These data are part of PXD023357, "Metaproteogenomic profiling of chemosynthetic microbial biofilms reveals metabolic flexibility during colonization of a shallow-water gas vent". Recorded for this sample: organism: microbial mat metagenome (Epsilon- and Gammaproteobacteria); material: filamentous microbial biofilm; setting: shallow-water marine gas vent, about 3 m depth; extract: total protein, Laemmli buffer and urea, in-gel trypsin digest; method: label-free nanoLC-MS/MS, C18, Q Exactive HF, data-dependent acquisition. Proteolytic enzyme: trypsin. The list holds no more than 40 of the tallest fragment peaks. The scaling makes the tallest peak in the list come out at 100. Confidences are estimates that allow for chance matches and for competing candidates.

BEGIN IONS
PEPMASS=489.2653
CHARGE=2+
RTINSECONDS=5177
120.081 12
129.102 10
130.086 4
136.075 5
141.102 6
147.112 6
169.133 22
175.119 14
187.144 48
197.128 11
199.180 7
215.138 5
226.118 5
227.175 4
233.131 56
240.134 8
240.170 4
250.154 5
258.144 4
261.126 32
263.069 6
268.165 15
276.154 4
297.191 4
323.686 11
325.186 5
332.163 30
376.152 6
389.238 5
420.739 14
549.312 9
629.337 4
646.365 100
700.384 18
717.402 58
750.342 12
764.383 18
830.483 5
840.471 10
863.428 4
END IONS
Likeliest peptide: M(ox)IAPGAVFR (confidence 0.99)
Chemical formula: C44H72N12O11S | Theoretical neutral mass: 976.5164 Da | Mass error: -0.4 ppm | Cleavages seen: 5 of 8 | Observed mass: 976.516 Da | Residues whose order the peaks leave open: G5-F8
Peaks accounted for:
- 646.365: y6+
- 717.402: y7+
- 233.131: a2+
- 261.126: b2+
- 332.163: b3+
- 268.165: b3-CH4SO+
- 175.119: y1+
- 120.081: immonium F
- 323.686: y6++
- 197.128: b2-CH4SO+
- 549.312: y5+
- 830.483: y8+
- 325.186: internal PGAV
- 226.118: internal APG
- 629.337: y6-NH3+